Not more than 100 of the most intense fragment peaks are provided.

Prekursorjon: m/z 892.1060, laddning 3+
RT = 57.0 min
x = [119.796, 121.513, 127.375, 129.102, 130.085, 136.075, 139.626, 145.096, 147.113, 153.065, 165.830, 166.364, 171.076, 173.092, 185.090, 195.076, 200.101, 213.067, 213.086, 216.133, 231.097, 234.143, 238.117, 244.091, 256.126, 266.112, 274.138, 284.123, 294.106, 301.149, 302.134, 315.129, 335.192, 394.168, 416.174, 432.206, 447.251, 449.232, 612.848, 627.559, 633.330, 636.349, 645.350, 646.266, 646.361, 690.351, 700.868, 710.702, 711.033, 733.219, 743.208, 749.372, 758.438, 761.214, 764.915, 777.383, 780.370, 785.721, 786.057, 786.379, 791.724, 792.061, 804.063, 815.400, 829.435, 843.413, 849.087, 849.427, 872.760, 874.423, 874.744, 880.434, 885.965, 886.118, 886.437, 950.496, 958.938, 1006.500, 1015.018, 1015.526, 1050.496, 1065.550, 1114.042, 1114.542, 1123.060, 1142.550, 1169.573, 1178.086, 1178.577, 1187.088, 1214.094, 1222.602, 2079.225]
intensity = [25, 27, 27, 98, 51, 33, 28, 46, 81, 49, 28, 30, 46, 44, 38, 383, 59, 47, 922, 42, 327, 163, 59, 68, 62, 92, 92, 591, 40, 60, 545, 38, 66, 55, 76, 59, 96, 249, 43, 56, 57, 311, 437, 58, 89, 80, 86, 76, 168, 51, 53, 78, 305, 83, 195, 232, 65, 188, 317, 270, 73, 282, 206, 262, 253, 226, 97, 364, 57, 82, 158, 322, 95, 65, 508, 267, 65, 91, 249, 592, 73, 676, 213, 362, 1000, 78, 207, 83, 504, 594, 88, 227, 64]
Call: [+42.0106]-STAQDTEELEKEIREDLPVNTSK [very high]
Modifications: acetylation on the N-terminus
Chemical formula: C111H184N30O46
Precursor error: -0.7 ppm
Protein match: Protein LYRIC (MTDH, Q86UE4)
Taxon: Homo sapiens
Neutral mass: 2673.296 Da
Order taken from the database: E8-L9, I13-D16, P18-V19
Peak labels: 1123.060 -> y19++, 213.086 -> b2-H2O+, 1065.550 -> y18++, 1187.088 -> y20++, 1015.526 -> y17++ iso1, 284.123 -> b3-H2O+, 302.134 -> b3+, 886.437 -> precursor-NH3+++, 1178.577 -> y20-NH3++, 645.350 -> y6+, 1114.542 -> y19-NH3++, 231.097 -> b2+, 636.349 -> y11++, 758.438 -> y7+, 950.496 -> y16++, 829.435 -> y14++, 1015.018 -> y17++, 449.232 -> y4+, 1222.602 -> y21++, 1114.042 -> y19-H2O++, 764.915 -> y13++, 234.143 -> y2+, 129.102 -> y1-H2O+, 849.087 -> y22+++, 274.138 -> a3+, 1006.500 -> y17-NH3++, 1214.094 -> y21-NH3++, 700.868 -> y12++, 1178.086 -> y20-H2O++, 147.113 -> y1+, 416.174 -> int(TAQD), 791.724 -> y20+++, 244.091 -> int(QD), 335.192 -> y3+, 958.938 -> b16++, 301.149 -> int(TAQ), 432.206 -> y4-NH3+, 200.101 -> int(AQ), 646.266 -> b6+, 130.085 -> y1-NH3+, 145.096 -> int(TA-CO), 173.092 -> int(TA), 216.133 -> y2-H2O+, 315.129 -> int(AQD)

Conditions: In terms of species, the sample is from Homo sapiens. Fragmentation | HCD.